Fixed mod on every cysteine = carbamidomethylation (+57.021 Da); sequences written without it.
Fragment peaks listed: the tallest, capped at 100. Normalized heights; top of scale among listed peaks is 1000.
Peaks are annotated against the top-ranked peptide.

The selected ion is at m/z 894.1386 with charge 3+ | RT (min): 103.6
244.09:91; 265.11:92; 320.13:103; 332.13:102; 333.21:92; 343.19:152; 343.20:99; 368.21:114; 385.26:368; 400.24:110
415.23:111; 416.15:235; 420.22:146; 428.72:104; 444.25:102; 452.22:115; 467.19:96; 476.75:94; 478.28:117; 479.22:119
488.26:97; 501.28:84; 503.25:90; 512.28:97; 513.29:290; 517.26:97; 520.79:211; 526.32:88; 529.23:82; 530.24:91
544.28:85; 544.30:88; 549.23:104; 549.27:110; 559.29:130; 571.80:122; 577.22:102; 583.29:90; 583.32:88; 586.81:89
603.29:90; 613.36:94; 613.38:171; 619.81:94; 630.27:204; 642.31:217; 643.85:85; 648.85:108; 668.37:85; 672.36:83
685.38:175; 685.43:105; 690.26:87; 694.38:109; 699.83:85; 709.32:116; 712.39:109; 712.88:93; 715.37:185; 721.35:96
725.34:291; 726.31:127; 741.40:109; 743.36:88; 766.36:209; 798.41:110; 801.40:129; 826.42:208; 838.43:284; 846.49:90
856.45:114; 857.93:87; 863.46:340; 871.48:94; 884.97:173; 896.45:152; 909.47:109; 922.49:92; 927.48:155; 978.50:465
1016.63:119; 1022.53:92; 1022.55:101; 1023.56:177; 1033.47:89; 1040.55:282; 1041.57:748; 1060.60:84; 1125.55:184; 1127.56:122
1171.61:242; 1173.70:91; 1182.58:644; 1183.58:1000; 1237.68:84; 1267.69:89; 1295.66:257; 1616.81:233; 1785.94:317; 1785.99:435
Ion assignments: 1182.58 -> y10; 978.50 -> y8; 385.26 -> y3; 863.46 -> y7; 725.34 -> b7-18; 838.43 -> b8-18; 1040.55 -> b10; 1295.66 -> y11; 1171.61 -> b11; 630.27 -> b6; 715.37 -> a7; 1125.55 -> y9; 856.45 -> b8; 320.13 -> internal-GFD; 1022.55 -> b10-18; 613.36 -> y5; 743.36 -> b7
Interpretation: TINGEDIILAMLTLGFDSYVEPLR
Estimated confidence: 98%
Chemical formula: C121H194N28O38S | Theoretical neutral mass: 2679.3830 Da | Matched intensity: 27% | Bonds covered: 12 of 23 | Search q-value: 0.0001

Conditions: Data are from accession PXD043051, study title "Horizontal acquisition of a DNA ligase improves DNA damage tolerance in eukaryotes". Material from Adineta vaga was analysed. The sample: material: whole animal soluble protein extract. The peptides result from digestion with trypsin. Note that the instrument was timsTOF Pro.